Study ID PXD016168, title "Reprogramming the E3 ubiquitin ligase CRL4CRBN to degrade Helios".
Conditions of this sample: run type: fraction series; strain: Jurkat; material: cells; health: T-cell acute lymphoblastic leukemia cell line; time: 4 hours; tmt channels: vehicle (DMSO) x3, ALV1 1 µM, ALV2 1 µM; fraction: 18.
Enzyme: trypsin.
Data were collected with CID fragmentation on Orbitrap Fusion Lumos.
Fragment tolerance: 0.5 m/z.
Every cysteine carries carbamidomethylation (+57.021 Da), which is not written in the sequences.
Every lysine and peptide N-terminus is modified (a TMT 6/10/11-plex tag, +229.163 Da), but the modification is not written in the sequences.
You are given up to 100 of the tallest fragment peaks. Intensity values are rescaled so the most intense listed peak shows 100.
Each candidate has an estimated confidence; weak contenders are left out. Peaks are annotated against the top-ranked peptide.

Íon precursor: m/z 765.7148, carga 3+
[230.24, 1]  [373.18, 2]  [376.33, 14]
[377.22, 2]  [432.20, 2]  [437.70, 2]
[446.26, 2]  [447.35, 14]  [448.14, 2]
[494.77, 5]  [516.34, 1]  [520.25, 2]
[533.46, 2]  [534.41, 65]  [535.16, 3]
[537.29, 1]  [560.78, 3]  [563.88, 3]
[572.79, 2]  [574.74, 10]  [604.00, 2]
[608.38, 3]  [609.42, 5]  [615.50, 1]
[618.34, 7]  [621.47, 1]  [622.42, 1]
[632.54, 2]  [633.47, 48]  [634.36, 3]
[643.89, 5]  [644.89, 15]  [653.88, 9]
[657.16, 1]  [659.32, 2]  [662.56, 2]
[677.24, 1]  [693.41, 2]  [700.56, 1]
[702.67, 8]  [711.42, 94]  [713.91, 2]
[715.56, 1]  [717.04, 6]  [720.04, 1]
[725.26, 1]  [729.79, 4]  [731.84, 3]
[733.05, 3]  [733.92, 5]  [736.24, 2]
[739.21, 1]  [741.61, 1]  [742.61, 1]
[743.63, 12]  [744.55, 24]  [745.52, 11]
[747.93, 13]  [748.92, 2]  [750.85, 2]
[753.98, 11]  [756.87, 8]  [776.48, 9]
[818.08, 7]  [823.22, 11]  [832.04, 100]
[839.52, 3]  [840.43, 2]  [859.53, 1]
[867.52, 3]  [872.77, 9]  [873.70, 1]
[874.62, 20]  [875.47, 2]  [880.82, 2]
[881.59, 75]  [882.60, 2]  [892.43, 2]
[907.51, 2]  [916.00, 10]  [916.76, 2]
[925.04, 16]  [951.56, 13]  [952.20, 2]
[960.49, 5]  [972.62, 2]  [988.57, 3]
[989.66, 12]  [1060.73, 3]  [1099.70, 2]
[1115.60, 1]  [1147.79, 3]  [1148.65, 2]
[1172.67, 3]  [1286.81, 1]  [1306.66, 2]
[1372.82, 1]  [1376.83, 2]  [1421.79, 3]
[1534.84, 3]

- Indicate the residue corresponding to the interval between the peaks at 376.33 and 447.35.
  The spacing comes out at 71.02. That corresponds to alanine (A), residue mass 71.04.

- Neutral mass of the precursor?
  A neutral mass of 2294.123 Da follows from (m/z − 1.00728) × 3.

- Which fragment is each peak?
  - b12^2+, 832.04
- y11^2+ or b10^2+, 711.42
- b13^2+, 881.59
- y3, 534.41
- y4, 633.47
- y5-NH3, 744.55
- y6, 874.62
- b14^2+, 925.04
- b9-H2O^2+, 644.89
- y1, 376.33
- y2, 447.35
- y7, 989.66
- b12-H2O^2+ or b12-NH3^2+, 823.22
- y9^2+ or b7^2+, 574.74
- b14-H2O^2+, 916.00
- b9^2+, 653.88
- b13-H2O^2+ or b13-NH3^2+, 872.77
- b8^2+, 618.34
- b6^2+, 494.77
- b8-H2O^2+, 609.42
- b6, 988.57
- y8, 1060.73
- y11, 1421.79
- y4 isotope, 634.36
- b11, 1534.84
- b3, 608.38
- y9, 1147.79
- y6 isotope, 875.47
- b9, 1306.66
- y9 isotope, 1148.65

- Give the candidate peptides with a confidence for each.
  FCAHENCSADLQVSAK 99%

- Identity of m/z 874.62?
  The identity of the m/z 874.62 peak is y6: the last 6 residues (LQVSAK), charge 1+.